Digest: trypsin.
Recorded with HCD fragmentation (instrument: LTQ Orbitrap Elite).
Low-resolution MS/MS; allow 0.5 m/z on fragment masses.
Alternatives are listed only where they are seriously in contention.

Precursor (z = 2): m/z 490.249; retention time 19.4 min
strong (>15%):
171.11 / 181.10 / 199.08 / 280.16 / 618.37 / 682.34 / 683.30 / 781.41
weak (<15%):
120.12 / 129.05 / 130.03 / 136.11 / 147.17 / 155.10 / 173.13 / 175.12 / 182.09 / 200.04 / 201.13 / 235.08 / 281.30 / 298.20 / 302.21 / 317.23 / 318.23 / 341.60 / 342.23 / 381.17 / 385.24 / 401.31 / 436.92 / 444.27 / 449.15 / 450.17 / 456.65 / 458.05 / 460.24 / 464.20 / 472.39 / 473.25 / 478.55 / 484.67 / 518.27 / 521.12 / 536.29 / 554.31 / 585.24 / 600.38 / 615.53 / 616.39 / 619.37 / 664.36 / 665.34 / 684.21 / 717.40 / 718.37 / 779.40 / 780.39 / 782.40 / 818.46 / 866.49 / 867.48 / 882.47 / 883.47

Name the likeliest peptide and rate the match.
PTVPGFM(+15.99)SK (very high)

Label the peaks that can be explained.
147.17,y(1)
381.17,y(3)
585.24,y(5)
682.34,y(6)
341.60,y(6)^2
781.41,y(7)
882.47,y(8)
199.08,b(2)
298.20,b(3)
664.36,y(6)-H2O
181.10,b(2)-H2O
280.16,b(3)-H2O
171.11,a(2)
120.12,imm(F)
683.30,y(6) 13C
782.40,y(7) 13C
883.47,y(8) 13C

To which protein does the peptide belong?
Radical SAM domain protein (Ccel_1046, B8I9E8, Ruminiclostridium cellulolyticum), residues 156 to 164.